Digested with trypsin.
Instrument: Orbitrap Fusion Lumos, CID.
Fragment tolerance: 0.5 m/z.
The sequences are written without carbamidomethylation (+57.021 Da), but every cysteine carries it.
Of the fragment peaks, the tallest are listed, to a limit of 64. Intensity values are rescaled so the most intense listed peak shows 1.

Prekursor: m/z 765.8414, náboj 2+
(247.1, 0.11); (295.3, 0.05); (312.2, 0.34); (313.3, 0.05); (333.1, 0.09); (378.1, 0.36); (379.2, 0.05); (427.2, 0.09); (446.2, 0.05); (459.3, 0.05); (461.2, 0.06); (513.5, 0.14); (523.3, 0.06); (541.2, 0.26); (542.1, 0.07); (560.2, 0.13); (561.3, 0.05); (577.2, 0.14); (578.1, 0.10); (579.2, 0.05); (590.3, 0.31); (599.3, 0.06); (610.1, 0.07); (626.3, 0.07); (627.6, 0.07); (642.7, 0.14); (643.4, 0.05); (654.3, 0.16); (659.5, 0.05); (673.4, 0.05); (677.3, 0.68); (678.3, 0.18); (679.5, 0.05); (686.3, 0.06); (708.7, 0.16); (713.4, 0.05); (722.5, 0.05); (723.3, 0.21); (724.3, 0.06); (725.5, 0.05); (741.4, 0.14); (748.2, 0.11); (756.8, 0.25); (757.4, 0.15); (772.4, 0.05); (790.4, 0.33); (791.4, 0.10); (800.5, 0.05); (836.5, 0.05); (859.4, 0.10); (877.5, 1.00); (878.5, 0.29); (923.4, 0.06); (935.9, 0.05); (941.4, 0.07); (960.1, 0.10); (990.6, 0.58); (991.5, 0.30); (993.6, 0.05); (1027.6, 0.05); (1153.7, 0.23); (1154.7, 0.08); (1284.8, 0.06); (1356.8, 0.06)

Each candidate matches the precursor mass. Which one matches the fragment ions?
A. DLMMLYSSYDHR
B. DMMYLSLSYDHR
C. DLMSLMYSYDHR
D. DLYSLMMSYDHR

Candidate B: DMMYLSLSYDHR. For the b and y ions, the match counts are 8 for A, 19 for B, 9 for C and 9 for D.

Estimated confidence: 99%
Assigned peaks: 247.1: b(2), 295.3: y(2)-NH3, 312.2: y(2), 378.1: b(3), 379.2: b(3) 13C, 427.2: y(3), 523.3: b(4)-H2O, 541.2: b(4), 542.1: b(4) 13C, 577.2: y(9)++, 590.3: y(4), 626.3: a(5), 642.7: y(10)++, 654.3: b(5), 677.3: y(5), 678.3: y(5) 13C, 713.4: a(6), 723.3: b(6)-H2O, 724.3: b(6)-H2O 13C, 741.4: b(6), 756.8: prec-H2O++, 772.4: y(6)-H2O, 790.4: y(6), 791.4: y(6) 13C, 836.5: b(7)-H2O, 859.4: y(7)-H2O, 877.5: y(7), 878.5: y(7) 13C, 923.4: b(8)-H2O, 941.4: b(8), 990.6: y(8), 991.5: y(8) 13C, 1153.7: y(9), 1154.7: y(9) 13C, 1284.8: y(10)